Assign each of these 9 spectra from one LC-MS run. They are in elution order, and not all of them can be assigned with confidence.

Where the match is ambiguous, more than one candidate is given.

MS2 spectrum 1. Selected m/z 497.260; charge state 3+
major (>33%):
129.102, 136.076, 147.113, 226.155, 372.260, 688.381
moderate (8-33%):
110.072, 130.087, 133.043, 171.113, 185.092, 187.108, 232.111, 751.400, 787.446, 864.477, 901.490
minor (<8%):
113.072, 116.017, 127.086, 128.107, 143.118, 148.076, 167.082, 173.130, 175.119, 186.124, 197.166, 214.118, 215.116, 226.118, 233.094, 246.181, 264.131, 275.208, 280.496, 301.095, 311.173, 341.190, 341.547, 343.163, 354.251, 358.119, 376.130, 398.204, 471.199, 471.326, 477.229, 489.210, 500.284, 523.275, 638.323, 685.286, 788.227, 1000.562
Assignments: y1 +K (147.113), y2 +K (275.208), y3 +P (372.260), y4 +V (471.326), y6 +GC(+57.02) (688.381), y7 +V (787.446), y8 +N (901.490), y9 +V (1000.562), b2 +LG (171.113), b5 +GTC(+57.02) (489.210), y1-H2O (129.102), y1-NH3 (130.087), y3-H2O (354.251), b4-H2O (311.173), b5-H2O (471.199), a2 (143.118), VN-CO internal (186.124), VN internal (214.118), PK internal (226.155), GGTC(+57.02) internal (376.130), Imm-C(cam) (133.043)
Peptide: LGGTC(+57.02)VNVGC(+57.02)VPKK with an M+1 precursor 0.99

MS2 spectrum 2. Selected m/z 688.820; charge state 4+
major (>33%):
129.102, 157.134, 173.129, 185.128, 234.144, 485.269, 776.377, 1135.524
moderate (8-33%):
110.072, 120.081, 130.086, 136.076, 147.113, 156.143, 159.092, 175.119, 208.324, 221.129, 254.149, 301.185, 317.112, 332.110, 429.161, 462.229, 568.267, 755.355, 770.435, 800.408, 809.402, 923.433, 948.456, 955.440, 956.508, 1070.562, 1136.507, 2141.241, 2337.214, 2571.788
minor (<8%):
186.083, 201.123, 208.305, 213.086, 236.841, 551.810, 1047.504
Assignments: y1 +K (147.113), y2 +S (234.144), y7 (776.377), y8^2 +F (462.229), y10 +PD (1135.524), y10^2 (568.267), b2 +LA (185.128), y1-H2O (129.102), y1-NH3 (130.086), b3-H2O (254.149), a2 (157.134), SDE internal (332.110), PSDE internal (429.161), Imm-F (120.081), Imm-W (159.092)
Peptide: LASIDEKNWPSDEMPDFPKSDDSK with an M+1 precursor 0.85; LASIDEKN(+0.98)WPSDEMPDFPKSDDSK 0.05

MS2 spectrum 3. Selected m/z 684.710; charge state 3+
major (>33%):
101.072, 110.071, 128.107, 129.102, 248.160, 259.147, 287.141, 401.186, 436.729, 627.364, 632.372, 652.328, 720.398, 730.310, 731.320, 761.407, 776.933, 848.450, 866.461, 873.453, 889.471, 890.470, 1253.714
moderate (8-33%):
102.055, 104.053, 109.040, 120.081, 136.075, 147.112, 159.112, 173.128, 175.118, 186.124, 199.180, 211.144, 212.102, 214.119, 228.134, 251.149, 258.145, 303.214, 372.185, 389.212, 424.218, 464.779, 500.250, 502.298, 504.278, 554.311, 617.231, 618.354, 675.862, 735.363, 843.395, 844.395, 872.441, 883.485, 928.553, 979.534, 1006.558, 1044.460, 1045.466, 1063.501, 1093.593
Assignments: y1 +K (147.112), y2 +T (248.160), y8 (928.553), y8^2 (464.779), y11 +PID (1253.714), y11^2 (627.364), y13^2 +GE (720.398), y14^2 +I (776.933), y16^2 +NV (883.485), b2 +(+42.01)-IM (287.141), b3 +N (401.186), b4 +V (500.250), y1-H2O (129.102), y11-H2O^2 (618.354), a1 (128.107), a2 (259.147), Imm-E (102.055), Imm-M (104.053)
Peptide: (+42.01)-IMNVIGEPIDERGPIKTK 0.35; another sequence or form 0.65

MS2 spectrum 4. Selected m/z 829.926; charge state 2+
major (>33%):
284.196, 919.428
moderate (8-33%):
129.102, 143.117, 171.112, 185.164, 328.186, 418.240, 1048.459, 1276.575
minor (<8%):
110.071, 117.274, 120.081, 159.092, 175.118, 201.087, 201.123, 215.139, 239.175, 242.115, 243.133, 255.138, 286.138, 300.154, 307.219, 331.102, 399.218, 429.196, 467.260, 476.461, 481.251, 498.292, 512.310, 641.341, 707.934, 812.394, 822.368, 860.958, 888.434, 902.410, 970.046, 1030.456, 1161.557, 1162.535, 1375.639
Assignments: y1 +R (175.118), y7 (822.368), y8 +P (919.428), y9 +E (1048.459), y10 +L (1161.557), y11 +D (1276.575), y12 +V (1375.639), b2 +AV (171.112), b3 +L (284.196), b5 +VD (498.292), y8-NH3 (902.410), y9-H2O (1030.456), a2 (143.117), LE-CO internal (215.139), LE internal (243.133), LVD internal (328.186)
Peptide: AVLVDLEPGTM(+57.02)DSVR 0.30; AVLVDLEPGTMD(+57.02)SVR 0.15; another sequence or form 0.55

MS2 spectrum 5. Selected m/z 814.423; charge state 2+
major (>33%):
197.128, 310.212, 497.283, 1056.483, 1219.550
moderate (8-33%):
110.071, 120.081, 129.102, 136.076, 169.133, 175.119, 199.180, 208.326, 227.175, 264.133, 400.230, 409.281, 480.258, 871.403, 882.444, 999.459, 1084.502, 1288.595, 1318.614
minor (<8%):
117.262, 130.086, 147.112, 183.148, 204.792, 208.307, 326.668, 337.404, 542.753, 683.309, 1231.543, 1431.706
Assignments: y1 +R (175.119), y4 +PGA (400.230), y5 +P (497.283), y8 +MNE (871.403), y9 +Q (999.459), y10 +G (1056.483), y11 +Y (1219.550), y12 +V (1318.614), y13 +L (1431.706), b2 +(+26.02)-VA (197.128), b3 +L (310.212), b4 +V (409.281), y5-NH3 (480.258), a2 (169.133), Imm-Y (136.076)
Peptide: (+26.02)-VALVYGQMNEPPGAR 0.85; another sequence or form 0.15

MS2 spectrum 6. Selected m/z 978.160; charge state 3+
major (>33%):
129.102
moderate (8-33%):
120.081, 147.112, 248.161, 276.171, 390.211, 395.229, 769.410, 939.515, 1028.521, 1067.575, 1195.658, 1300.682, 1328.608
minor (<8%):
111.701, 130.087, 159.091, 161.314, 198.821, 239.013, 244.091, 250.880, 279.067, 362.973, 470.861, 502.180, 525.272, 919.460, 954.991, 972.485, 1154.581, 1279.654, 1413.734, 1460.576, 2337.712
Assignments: y1 +K (147.112), y2 +T (248.161), y3 +F (395.229), y7 (769.410), y9 +GL (939.515), y10 +Q (1067.575), y11 +K (1195.658), y16^2 (919.460), y17^2 +A (954.991), y18^2 +F (1028.521), b2 +FK (276.171), b3 +N (390.211), y1-H2O (129.102), y1-NH3 (130.087), NE internal (244.091), NEEE internal (502.180), Imm-F (120.081), Imm-W (159.091)
Peptide: FKNEEEVFAWNNEVKQGLSSSIFTK with an M+1 precursor 0.98

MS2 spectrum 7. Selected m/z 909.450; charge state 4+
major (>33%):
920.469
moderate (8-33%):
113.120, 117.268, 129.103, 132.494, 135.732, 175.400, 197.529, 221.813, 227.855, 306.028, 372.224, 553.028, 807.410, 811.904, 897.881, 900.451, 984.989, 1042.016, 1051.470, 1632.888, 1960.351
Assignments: y14^2 (807.410), y16^2 +PE (920.469), y17^2 +E (984.989), b9 (1051.470)
Peptide: DSEERASYILMEKIEPEPFENC(+57.02)LLRPGSPAR with an M+1 precursor 0.60; another sequence or form 0.40

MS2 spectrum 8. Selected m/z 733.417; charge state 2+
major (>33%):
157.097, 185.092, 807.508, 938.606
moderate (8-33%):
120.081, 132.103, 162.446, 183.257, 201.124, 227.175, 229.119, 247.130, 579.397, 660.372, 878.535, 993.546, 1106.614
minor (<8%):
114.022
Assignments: y1 +L (132.103), y2 +D (247.130), y8 (938.606), b2 +(+42.01)-AA (185.092), b9 (993.546), b10 +L (1106.614), y2-H2O (229.119), a2 (157.097), LL internal (227.175), PRVLL internal (579.397)
Peptide: (+42.01)-AAVEDPRVLLLDL 0.85; another sequence or form 0.15

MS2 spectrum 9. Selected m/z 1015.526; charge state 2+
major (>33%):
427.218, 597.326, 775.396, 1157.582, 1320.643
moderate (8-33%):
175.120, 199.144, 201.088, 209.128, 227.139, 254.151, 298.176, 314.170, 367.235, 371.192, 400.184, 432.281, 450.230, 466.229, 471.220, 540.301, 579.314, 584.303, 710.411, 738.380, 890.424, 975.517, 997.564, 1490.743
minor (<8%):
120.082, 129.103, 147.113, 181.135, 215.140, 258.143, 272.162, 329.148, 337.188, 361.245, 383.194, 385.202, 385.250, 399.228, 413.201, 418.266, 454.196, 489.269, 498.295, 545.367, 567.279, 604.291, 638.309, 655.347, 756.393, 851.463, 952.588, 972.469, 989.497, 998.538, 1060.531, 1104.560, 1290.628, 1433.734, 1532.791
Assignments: y1 +R (175.120), y4 +STS (450.230), y7 +PLD (775.396), y8 +D (890.424), y9 +V (989.497), y10 +A (1060.531), y11 +P (1157.582), y12 +Y (1320.643), y13 +I (1433.734), y14 +G (1490.743), b2 +(+42.01)-AI (227.139), b3 +A (298.176), b4 +E (427.218), b5 +L (540.301), b6 +G (597.326), b7 +I (710.411), y9-NH3 (972.469), b2-H2O (209.128), b6-H2O (579.314), a2 (199.144), AE internal (201.088), IAE internal (314.170), AELG internal (371.192), PAVD internal (383.194), PLDS internal (413.201)
Peptide: (+42.01)-AIAELGIYPAVDPLDSTSR 0.90

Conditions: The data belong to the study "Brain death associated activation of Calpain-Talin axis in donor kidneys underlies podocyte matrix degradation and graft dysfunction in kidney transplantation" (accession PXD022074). Sample origin: Homo sapiens. Biopsies homogenised in RIPA with inhibitors; pools of five per outcome separated by SDS-PAGE, lanes cut into horizontal slices, in-gel reduction, alkylation and trypsin digestion; nano-UHPLC-MS/MS on Q Exactive HF, label-free. Conditions of this sample: run type: fraction series; material: kidney cortex biopsy, pooled; fraction: gel slice 13. Protease: trypsin. Measured on Q Exactive HF.